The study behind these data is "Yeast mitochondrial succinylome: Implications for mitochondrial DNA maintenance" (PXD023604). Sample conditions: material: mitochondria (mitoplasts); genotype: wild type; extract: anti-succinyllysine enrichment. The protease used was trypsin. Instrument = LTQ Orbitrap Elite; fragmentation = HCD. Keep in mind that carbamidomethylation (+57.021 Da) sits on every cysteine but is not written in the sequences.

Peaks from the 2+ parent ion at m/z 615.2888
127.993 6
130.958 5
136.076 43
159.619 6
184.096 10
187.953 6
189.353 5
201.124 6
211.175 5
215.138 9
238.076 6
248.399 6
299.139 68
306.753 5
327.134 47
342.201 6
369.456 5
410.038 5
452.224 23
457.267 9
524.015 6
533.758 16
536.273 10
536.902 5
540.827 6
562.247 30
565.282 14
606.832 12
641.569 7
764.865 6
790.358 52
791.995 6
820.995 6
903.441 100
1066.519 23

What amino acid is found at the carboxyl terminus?
Arginine, written R.

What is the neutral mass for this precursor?
The value is 1228.563 Da, the product of (m/z − 1.00728) and 2.

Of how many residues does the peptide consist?
A total of 8 residues.

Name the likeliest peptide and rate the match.
YYLK[+100.0160]EEER (confidence 99%)

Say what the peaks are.
562.247 y4, 790.358 y5 +K[+100.0160], 903.441 y6 +L, 452.224 y6++, 533.758 y7++ +Y, 327.134 b2 +YY, 299.139 a2, 342.201 LK[+100.0160] internal, 136.076 Imm-Y